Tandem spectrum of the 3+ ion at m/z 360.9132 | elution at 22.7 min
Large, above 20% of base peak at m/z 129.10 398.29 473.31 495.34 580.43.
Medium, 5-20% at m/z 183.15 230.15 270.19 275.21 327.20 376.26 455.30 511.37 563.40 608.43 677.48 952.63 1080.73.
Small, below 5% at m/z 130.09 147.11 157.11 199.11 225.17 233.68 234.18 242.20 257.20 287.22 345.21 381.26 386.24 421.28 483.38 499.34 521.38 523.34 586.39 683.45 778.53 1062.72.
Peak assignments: 147.11 is y_1 +K | 275.21 is y_2 +K | 376.26 is y_3 +T | 473.31 is y_4 +P | 586.39 is y_5 +L | 683.45 is y_6 +P | 270.19 is b_2 +RI | 398.29 is b_3 +K | 495.34 is b_4 +P | 608.43 is b_5 +L | 129.10 is y_1-H2O | 130.09 is y_1-NH3 | 257.20 is y_2-H2O | 455.30 is y_4-H2O | 381.26 is b_3-NH3 | 242.20 is a_2 | 580.43 is a_5 | 1080.73 is precursor | 199.11 is int. PT | 230.15 is int. TK | 327.20 is int. PTK
Peptide call: RIKPLPTKK
Certainty: 99%
Elemental formula: C50H93N15O11
Calculated monoisotopic mass: 1079.7179 Da
Matched intensity: 79%
Cleavages seen: 7 of 8
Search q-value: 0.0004
Source protein: Lysine-specific histone demethylase 1A (KDM1A, O60341)
Location: 269-277
Species: Homo sapiens
Order not fixed by the main ion series: R1-I2

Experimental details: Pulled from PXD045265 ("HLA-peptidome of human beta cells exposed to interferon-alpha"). Organism of origin: Homo sapiens. Immunopeptidomics of the human ECN90 beta-cell line, resting or exposed to interferon-alpha, to see how the cytokine changes the HLA class I peptide repertoire. Only interferon-alpha-treated runs are present in this subset, with biological replicates split into odd and even HPLC fractions. The sample: strain: ECN90 beta-cell line; material: pancreatic beta cells; treatment: interferon-alpha; fraction: even HPLC fractions pool. Keep in mind that nobody digested this sample with a protease before measuring it. Spectrometer: Q Exactive HF.